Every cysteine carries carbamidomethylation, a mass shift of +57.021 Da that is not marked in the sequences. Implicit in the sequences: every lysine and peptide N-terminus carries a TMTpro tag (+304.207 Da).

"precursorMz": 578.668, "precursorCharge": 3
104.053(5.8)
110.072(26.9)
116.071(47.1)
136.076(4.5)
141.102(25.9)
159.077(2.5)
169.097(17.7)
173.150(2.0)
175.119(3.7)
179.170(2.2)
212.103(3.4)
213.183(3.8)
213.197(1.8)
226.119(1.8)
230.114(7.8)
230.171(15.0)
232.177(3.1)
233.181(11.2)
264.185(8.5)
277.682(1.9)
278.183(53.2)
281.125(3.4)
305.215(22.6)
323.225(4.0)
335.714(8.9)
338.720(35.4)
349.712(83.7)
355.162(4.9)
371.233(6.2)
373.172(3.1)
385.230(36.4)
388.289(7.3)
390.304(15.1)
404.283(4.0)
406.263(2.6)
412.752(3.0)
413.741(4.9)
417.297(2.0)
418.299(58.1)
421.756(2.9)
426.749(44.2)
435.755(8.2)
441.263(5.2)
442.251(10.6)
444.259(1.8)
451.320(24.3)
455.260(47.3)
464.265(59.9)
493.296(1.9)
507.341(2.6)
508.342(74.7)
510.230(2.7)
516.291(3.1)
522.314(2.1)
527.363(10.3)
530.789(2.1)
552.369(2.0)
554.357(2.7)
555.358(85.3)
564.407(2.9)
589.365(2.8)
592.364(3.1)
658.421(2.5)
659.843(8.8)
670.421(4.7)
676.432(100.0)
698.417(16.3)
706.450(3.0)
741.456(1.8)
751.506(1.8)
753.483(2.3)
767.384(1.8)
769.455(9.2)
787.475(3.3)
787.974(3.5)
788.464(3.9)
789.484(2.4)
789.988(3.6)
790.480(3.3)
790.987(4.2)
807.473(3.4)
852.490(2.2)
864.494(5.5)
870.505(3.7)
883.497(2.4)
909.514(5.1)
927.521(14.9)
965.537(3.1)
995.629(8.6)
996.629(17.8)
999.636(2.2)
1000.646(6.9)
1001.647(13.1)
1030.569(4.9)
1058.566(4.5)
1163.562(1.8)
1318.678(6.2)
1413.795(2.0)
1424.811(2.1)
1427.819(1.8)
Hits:
  IHE[+14.0157]ATGMPAGK (probable)
Formula: C64[13C]14H130N16[15N]4O21S | Share of listed intensity explained: 75% | Bonds covered: 9 of 10 | Protein match: Splicing factor 3A subunit 1 (SF3A1, Q15459) | Protein's organism: Homo sapiens
Fragment ions: y1 at 451.320, y2 at 508.342, y4 at 676.432, y4 2+ at 338.720, y5 at 807.473, y6 at 864.494, y7 at 965.537, b1 at 418.299, b2 at 555.358, b2 2+ at 278.183, b3 at 698.417, b3 2+ at 349.712, b4 at 769.455, b4 2+ at 385.230, b5 at 870.505, b5 2+ at 435.755, b6 at 927.521, b6 2+ at 464.265, b7 at 1058.566, y4-H2O at 658.421, b5-H2O at 852.490, b5-H2O 2+ at 426.749, b6-H2O at 909.514, b6-H2O 2+ at 455.260, a1 at 390.304, a2 at 527.363, a3 at 670.421, a4 at 741.456, a7 at 1030.569, internal PA-CO at 141.102, internal TG at 159.077, internal PA at 169.097, internal ATG-H2O at 212.103, internal PAG at 226.119, internal ATG at 230.114, internal HE[+14.0157] at 281.125, internal E[+14.0157]ATG at 373.172, imm(M) at 104.053, imm(H) at 110.072, whole tag at 305.215

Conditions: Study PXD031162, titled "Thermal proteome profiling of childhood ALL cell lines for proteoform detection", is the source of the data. Organism of origin: Homo sapiens. The sample: material: cells; health: childhood B cell precursor acute lymphoblastic leukemia; extract: soluble protein after heat treatment; fraction: 56. Protease for the digest: trypsin. Fragmentation by HCD; spectra measured on Q Exactive HF.